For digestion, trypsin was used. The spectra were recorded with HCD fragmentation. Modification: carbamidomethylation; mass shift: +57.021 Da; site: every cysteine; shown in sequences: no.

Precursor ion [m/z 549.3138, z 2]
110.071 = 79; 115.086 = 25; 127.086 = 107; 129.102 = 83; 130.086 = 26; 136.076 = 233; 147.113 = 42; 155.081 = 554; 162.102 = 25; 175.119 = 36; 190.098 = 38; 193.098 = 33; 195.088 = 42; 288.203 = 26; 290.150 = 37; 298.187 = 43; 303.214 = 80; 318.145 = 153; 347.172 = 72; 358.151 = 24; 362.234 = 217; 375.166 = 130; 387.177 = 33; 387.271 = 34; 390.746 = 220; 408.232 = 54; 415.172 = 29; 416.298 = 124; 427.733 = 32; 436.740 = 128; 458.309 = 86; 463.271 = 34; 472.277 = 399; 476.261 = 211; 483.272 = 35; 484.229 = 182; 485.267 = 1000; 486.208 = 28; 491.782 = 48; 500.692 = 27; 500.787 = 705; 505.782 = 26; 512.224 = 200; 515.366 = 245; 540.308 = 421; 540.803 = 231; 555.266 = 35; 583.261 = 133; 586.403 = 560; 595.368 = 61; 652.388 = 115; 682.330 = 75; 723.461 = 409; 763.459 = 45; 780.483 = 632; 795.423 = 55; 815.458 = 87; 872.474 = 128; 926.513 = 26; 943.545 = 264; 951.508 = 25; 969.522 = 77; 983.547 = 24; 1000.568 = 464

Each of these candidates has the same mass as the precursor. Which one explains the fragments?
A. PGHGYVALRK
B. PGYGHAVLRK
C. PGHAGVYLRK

Select B (PGYGHAVLRK).

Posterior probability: 0.99
Explained peaks: 110.071: imm(H); 127.086: a2; 129.102: y1-H2O; 130.086: y1-NH3; 136.076: imm(Y); 147.113: y1; 155.081: b2; 195.088: internal GH; 290.150: a3; 303.214: y2; 318.145: b3; 347.172: a4; 358.151: internal YGH; 362.234: y6²⁺; 375.166: b4; 390.746: y7²⁺; 415.172: internal GYGH; 416.298: y3; 472.277: y8²⁺; 476.261: b9²⁺; 484.229: a5; 500.787: y9²⁺; 512.224: b5; 515.366: y4; 540.308: precursor-H2O²⁺; 540.803: precursor-NH3²⁺; 555.266: a6; 583.261: b6; 586.403: y5; 682.330: b7; 723.461: y6; 763.459: y7-NH3; 780.483: y7; 926.513: y8-NH3; 943.545: y8; 951.508: b9; 983.547: y9-NH3; 1000.568: y9